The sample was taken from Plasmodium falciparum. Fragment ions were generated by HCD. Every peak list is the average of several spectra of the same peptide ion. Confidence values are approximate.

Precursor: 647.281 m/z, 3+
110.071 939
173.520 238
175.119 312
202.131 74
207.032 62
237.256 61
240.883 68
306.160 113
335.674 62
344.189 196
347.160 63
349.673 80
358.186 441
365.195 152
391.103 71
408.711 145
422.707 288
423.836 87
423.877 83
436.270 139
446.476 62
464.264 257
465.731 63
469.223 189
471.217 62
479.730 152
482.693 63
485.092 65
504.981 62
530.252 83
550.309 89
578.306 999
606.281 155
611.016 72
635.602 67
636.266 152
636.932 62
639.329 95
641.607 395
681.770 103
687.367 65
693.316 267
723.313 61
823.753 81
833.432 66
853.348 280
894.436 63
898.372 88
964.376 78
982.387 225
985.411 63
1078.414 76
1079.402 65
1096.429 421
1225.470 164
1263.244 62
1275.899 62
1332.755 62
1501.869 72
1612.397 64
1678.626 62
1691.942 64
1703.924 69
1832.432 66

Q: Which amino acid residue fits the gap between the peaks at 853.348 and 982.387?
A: Measured gap 129.039 versus residue mass 129.043: a match to glutamate (E).

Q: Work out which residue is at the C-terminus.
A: Arginine [R].

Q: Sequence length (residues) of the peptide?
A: Number of residues: 14.

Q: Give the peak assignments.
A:
175.119: y1
306.160: y2
469.223: y3
606.281: y4
693.316: y5
347.160: y5++
853.348: y6
982.387: y7
1096.429: y8
1225.470: y9
681.770: y10++
202.131: b1
365.195: b2
464.264: b3
578.306: b4
358.186: b5++
422.707: b6++
479.730: b7++
964.376: y7-H2O
482.693: y7-H2O++
1078.414: y8-H2O
1079.402: y8-NH3
349.673: b5-NH3++
471.217: b7-NH3++
436.270: a3
550.309: a4
641.607: precursor-NH3+++
110.071: immonium H

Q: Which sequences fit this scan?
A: (itraq4)-GYVNHENEC(cam)SHYMR
Reliability: 0.99
Other candidates: n/a

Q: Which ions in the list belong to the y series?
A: y1, y2, y3, y4, y5, y6, y7, y8, y9 and y10.

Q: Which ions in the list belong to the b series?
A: b1, b2, b3, b4, b5, b6 and b7.

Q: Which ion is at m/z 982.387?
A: At m/z 982.387: y7, corresponding to the last 7 residues (ECSHYMR), charge 1+.